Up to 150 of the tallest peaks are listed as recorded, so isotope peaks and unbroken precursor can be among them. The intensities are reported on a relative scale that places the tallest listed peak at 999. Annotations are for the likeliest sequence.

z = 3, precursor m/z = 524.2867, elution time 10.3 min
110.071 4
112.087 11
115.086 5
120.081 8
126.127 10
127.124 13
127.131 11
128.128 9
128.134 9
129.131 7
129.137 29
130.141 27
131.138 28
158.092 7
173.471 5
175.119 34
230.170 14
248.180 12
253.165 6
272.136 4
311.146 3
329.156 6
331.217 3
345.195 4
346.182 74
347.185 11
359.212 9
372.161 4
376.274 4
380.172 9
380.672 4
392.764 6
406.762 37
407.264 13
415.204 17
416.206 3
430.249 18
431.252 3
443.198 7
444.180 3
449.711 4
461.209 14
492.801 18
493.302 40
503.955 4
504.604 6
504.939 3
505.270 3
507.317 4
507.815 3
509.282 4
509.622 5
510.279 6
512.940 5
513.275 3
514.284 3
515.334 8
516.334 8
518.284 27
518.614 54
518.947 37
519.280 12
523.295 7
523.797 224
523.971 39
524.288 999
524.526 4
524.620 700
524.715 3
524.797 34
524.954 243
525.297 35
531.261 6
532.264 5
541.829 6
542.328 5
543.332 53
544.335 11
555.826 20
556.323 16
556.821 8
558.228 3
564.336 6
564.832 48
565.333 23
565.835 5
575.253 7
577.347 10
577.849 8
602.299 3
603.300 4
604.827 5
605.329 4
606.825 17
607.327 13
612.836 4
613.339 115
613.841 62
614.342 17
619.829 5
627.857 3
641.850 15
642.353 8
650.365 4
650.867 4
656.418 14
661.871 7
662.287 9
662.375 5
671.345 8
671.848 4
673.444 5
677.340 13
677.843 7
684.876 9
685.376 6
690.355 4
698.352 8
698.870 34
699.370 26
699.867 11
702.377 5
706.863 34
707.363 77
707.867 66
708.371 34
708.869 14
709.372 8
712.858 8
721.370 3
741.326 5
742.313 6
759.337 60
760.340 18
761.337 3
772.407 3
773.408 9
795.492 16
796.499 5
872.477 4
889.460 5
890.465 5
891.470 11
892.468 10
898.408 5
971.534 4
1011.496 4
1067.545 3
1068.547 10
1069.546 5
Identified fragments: 175.119 y1 +R, 346.182 y3 +GN, 461.209 y4 +N[Deamidated], 575.253 y5 +N, 662.287 y6 +S, 759.337 y7 +P, 380.172 y7^2, 606.825 y11^2, 359.212 b1 +[TMT6plex]-E, 430.249 b2 +A, 543.332 b3 +I, 656.418 b4 +I, 406.762 b5^2 +R, 555.826 b8^2 +PSN, 613.339 b9^2 +N[Deamidated], 641.850 b10^2 +G, 698.870 b11^2 +N, 158.092 y1-NH3, 272.136 y2-NH3, 329.156 y3-NH3, 443.198 y4-H2O, 444.180 y4-NH3, 558.228 y5-NH3, 741.326 y7-H2O, 742.313 y7-NH3, 898.408 y8-NH3, 449.711 y8-NH3^2, 1011.496 y9-NH3, 795.492 b5-NH3, 604.827 b9-NH3^2, 690.355 b11-NH3^2, 331.217 a1, 515.334 a3, 518.284 parent-H2O^3, 518.614 parent-NH3^3, 524.288 parent^3, 112.087 immonium R-NH3, 230.170 intact tag, 126.127 reporter, 127.124 reporter, 127.131 reporter, 128.128 reporter, 128.134 reporter, 129.131 reporter, 129.137 reporter, 130.141 reporter, 131.138 reporter, 347.185 y3 M+1, 380.672 y7^2 M+1, 407.264 b5^2 M+1, 431.252 b2 M+1, 518.947 parent-NH3^3 M+1, 519.280 parent-NH3^3 M+2, 524.620 parent^3 M+1, 524.954 parent^3 M+2, 544.335 b3 M+1, 556.323 b8^2 M+1, 556.821 b8^2 M+2, 605.329 b9-NH3^2 M+1, 607.327 y11^2 M+1, 613.841 b9^2 M+1, 614.342 b9^2 M+2, 642.353 b10^2 M+1, 699.370 b11^2 M+1, 699.867 b11^2 M+2, 760.340 y7 M+1, 761.337 y7 M+2, 796.499 b5-NH3 M+1
Proposed sequence: [TMT6plex]-EAIIRPSNN[Deamidated]GNR
Confidence in the match: secure
Modifications: a TMT 6/10/11-plex tag on the N-terminus and deamidation on N9 | Theoretical neutral mass: 1569.8426 Da | Mass error: -2.8 ppm | Cleavages seen: 11 of 11 | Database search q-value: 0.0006 | Taxon: Chaetomium thermophilum | Order not shown by the fragments: none

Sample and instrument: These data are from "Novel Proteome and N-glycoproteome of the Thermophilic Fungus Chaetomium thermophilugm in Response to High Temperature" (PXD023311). The sample is from Thermochaetoides thermophila. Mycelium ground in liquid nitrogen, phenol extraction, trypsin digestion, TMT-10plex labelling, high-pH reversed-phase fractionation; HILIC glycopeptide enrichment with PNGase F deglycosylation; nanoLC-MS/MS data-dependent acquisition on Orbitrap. Experimental condition: strain: CGMCC 3.17990; material: mycelium; medium: CCM medium; time: 3 days growth; temperature: 30, 50 and 55 °C mixed in one TMT set; fraction: 2. Digestion enzyme: trypsin. Spectra from Q Exactive Plus, fragmentation method HCD.